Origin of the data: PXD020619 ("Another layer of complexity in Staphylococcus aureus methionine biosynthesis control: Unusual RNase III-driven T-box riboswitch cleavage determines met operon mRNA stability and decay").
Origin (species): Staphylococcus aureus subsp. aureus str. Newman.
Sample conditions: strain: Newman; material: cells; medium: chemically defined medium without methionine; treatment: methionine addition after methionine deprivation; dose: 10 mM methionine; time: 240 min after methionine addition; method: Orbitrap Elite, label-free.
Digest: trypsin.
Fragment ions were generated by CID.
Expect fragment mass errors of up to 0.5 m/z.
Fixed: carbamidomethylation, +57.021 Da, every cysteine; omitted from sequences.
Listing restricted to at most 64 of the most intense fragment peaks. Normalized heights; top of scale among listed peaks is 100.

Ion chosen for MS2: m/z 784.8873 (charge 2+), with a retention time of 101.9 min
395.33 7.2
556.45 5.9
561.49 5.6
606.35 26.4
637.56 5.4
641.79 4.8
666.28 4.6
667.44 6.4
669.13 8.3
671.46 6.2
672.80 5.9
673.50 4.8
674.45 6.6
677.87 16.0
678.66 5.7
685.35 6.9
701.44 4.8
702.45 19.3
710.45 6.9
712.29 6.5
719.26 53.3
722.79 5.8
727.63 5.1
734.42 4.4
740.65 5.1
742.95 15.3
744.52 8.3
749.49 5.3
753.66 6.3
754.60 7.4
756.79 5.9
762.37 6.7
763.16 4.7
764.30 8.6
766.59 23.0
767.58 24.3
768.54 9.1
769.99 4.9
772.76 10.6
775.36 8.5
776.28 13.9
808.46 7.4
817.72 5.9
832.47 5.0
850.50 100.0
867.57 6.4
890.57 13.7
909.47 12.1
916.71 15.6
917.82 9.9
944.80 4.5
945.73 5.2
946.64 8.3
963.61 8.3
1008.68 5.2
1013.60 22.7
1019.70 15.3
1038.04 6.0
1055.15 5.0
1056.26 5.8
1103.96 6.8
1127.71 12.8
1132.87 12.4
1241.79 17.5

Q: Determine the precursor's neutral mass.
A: Neutral mass: 1567.760 Da; formula: (m/z − 1.00728) × 2.

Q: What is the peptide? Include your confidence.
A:
#1 DVINNYPFPNTFK, probability 99%

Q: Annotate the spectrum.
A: y(3) = 395.33 | b(5) = 556.45 | y(5) = 606.35 | y(11)-H2O²⁺ = 669.13 | y(11)²⁺ = 677.87 | b(6)-H2O = 701.44 | b(6)-NH3 = 702.45 | b(6) = 719.26 | y(12)²⁺ = 727.63 | parent-H2O²⁺ = 776.28 | y(7)-H2O = 832.47 | y(7) = 850.50 | b(8)-NH3 = 946.64 | b(8) = 963.61 | y(8) = 1013.60 | y(9) = 1127.71 | y(10) = 1241.79

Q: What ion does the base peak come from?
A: The ion at m/z 850.50 is y(7), corresponding to the last 7 residues (PFPNTFK), charge 1+.

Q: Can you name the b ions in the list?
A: b5, b6 and b8.

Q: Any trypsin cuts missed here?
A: No site was missed.